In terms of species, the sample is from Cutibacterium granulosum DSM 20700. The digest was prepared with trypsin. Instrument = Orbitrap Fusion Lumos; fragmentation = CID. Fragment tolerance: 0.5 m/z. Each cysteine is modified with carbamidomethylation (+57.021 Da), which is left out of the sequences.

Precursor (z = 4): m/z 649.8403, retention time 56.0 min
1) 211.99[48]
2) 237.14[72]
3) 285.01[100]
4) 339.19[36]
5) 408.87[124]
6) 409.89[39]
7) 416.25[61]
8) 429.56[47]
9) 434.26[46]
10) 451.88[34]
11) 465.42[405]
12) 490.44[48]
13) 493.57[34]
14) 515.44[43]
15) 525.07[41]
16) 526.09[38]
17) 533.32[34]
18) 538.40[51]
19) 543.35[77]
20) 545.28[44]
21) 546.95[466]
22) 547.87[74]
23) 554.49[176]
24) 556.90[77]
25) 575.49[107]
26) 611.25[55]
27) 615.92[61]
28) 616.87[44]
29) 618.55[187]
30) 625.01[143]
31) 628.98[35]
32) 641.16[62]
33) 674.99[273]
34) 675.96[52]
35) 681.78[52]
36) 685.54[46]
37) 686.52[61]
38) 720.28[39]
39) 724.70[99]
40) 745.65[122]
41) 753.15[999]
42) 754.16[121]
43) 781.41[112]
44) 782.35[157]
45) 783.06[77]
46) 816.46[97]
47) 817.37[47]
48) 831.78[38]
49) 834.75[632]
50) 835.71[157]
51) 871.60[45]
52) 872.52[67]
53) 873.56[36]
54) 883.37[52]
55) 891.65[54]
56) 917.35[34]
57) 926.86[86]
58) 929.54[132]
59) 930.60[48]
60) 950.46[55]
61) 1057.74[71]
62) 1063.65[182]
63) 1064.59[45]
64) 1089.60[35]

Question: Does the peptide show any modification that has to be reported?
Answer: No modification to report.

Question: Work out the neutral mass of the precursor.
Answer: By the relation M = (m/z − 1.00728) × 4, M is 2595.332 Da.

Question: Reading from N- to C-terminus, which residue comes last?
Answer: Arginine, symbol R.

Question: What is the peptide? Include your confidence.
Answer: AERPYQALYGVIQGAQYEDLRR (0.99)

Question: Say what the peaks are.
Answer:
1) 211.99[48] ?
2) 237.14[72] ?
3) 285.01[100] ?
4) 339.19[36] b3-H2O
5) 408.87[124] b7^2
6) 409.89[39] ?
7) 416.25[61] ?
8) 429.56[47] ?
9) 434.26[46] ?
10) 451.88[34] ?
11) 465.42[405] b8^2
12) 490.44[48] ?
13) 493.57[34] ?
14) 515.44[43] ?
15) 525.07[41] ?
16) 526.09[38] ?
17) 533.32[34] ?
18) 538.40[51] ?
19) 543.35[77] ?
20) 545.28[44] ?
21) 546.95[466] b9^2
22) 547.87[74] ?
23) 554.49[176] y9^2
24) 556.90[77] ?
25) 575.49[107] b10^2
26) 611.25[55] ?
27) 615.92[61] ?
28) 616.87[44] ?
29) 618.55[187] y10^2
30) 625.01[143] b11^2
31) 628.98[35] ?
32) 641.16[62] ?
33) 674.99[273] y11^2
34) 675.96[52] ?
35) 681.78[52] ?
36) 685.54[46] ?
37) 686.52[61] ?
38) 720.28[39] ?
39) 724.70[99] y12^2
40) 745.65[122] b13^2
41) 753.15[999] y13^2
42) 754.16[121] ?
43) 781.41[112] ?
44) 782.35[157] ?
45) 783.06[77] ?
46) 816.46[97] b7
47) 817.37[47] b7+i
48) 831.78[38] ?
49) 834.75[632] y14^2
50) 835.71[157] ?
51) 871.60[45] ?
52) 872.52[67] ?
53) 873.56[36] ?
54) 883.37[52] ?
55) 891.65[54] ?
56) 917.35[34] ?
57) 926.86[86] y16^2
58) 929.54[132] b8
59) 930.60[48] b8+i
60) 950.46[55] ?
61) 1057.74[71] ?
62) 1063.65[182] ?
63) 1064.59[45] ?
64) 1089.60[35] y9-H2O

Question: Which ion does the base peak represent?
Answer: m/z 753.15 = y13^2; the last 13 residues (GVIQGAQYEDLRR), charge 2+.